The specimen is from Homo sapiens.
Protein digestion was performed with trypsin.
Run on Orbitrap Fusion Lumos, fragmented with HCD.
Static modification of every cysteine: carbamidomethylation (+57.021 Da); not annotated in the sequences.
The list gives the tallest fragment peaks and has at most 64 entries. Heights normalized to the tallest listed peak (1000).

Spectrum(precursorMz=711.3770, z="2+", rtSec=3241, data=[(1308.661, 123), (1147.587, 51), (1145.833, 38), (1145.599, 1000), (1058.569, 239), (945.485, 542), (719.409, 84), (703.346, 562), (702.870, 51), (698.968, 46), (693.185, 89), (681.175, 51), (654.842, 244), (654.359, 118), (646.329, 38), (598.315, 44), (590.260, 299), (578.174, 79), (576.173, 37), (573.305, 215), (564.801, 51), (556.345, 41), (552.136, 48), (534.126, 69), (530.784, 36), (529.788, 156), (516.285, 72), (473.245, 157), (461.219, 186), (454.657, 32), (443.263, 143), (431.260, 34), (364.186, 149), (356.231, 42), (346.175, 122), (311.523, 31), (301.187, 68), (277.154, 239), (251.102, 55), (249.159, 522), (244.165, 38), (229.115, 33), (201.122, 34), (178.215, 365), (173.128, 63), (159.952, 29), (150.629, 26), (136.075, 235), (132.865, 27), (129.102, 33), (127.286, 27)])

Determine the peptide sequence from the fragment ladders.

Neutral precursor mass: 1420.739 Da, from m/z 711.3770 at charge 2+.

The y ions, taken from the C-terminus, build up from water plus a proton (19.018):
y2 244.165: +225.147 = a mass that would fit K + P
y3 301.187: +57.022 = G
y4 461.219: +160.032 = C(+57.02)
y5 590.260: +129.041 = E
y6 703.346: +113.086 = L/I
y ion 945.485: +242.139 = a mass that would fit E + L/I, or K + N
y ion 1058.569: +113.084 = L/I
y ion 1145.599: +87.030 = S
y ion 1308.661: +163.062 = Y
Whole peptide (MH+) minus the last y ion: 113.09 = L/I

b ladder from the N-terminus, baseline proton = 1.007:
b2 277.154: +276.147 = a mass that would fit L/I + Y
b3 364.186: +87.032 = S
b ion 719.409: +355.223 = a gap of unknown composition

Together the steps give LYSL<gap 242.139>LECG<gap 225.147>, with each open stretch written as its mass. Leu and Ile weigh the same, so both are written L.

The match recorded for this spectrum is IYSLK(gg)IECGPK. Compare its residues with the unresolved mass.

K(gg) weighs 242.138, for the gap of 242.139.
PK weighs 225.148, for the gap of 225.147.
Whole peptide: calculated 1420.738 Da, measured 1420.739.

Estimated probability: 99%
Fragment ions:
y2	244.165
y3	301.187
y4	461.219
y5	590.260
y6	703.346
y7	945.485
y7²⁺	473.245
y8	1058.569
y8²⁺	529.788
y9	1145.599
y9²⁺	573.305
y10	1308.661
y10²⁺	654.842
b2	277.154
b3	364.186
b5	719.409
y1-H2O	129.102
y10-NH3²⁺	646.329
b3-H2O	346.175
a2	249.159
prec-NH3²⁺	702.870
internal SL-CO	173.128
internal SL	201.122
internal YS	251.102
internal LK(gg)	356.231
internal SLK(gg)	443.263
internal SLK(gg)I	556.345
Imm-Y	136.075